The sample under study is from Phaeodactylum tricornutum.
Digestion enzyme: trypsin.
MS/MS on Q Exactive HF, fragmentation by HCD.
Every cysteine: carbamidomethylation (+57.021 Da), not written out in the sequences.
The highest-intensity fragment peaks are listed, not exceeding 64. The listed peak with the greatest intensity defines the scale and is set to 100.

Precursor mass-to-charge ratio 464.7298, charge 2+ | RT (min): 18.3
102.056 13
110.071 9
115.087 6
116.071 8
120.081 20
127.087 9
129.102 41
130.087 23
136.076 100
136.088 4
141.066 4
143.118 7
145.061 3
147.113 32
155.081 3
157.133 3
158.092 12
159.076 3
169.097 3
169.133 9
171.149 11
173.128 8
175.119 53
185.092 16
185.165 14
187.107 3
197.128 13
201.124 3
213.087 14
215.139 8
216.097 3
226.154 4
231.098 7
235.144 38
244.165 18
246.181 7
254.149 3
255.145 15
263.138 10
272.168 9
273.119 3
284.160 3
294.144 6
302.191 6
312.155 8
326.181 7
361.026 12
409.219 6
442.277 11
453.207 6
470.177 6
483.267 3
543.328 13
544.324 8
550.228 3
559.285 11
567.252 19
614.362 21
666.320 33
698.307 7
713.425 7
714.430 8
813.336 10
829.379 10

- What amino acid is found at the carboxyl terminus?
  Residue: arginine (R).

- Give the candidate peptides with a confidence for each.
  VYVNYDR, high, 99%

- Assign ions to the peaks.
  imm Y 136.076, y1-NH3 158.092, y1 175.119, a2 235.144, b2 263.138, y2-NH3 273.119, y3 453.207, y4-NH3 550.228, y4 567.252, y5 666.320, y6 829.379